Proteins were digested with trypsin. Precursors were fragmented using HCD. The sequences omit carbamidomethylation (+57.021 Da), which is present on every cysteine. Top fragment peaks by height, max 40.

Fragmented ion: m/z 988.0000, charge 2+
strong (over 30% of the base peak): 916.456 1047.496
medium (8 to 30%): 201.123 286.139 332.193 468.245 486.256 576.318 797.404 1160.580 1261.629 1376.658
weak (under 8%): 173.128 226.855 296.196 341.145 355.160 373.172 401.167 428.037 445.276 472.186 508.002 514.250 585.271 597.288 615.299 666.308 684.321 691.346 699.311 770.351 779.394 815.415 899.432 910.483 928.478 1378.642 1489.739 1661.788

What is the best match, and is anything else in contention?
1. LSLGDLDTLMPQDMINAK - very high

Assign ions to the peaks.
{"332.193": "y3", "445.276": "y4", "576.318": "y5", "691.346": "y6", "916.456": "y8", "1047.496": "y9", "1160.580": "y10", "1261.629": "y11", "1376.658": "y12", "1489.739": "y13", "1661.788": "y15", "201.123": "b2", "486.256": "b5", "815.415": "b8", "899.432": "y8-NH3", "296.196": "b3-H2O", "468.245": "b5-H2O", "797.404": "b8-H2O", "910.483": "b9-H2O", "173.128": "a2", "286.139": "internal LGD", "341.145": "internal PQD", "373.172": "internal SLGD", "401.167": "internal GDLD", "472.186": "internal MPQD", "585.271": "internal PQDMI", "699.311": "internal PQDMIN"}

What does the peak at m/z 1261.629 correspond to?
m/z 1261.629 is due to y11, that is, the last 11 residues (TLMPQDMINAK), charge 1+.

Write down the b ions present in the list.
b2, b5 and b8.

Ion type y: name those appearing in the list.
y3, y4, y5, y6, y8, y9, y10, y11, y12, y13 and y15.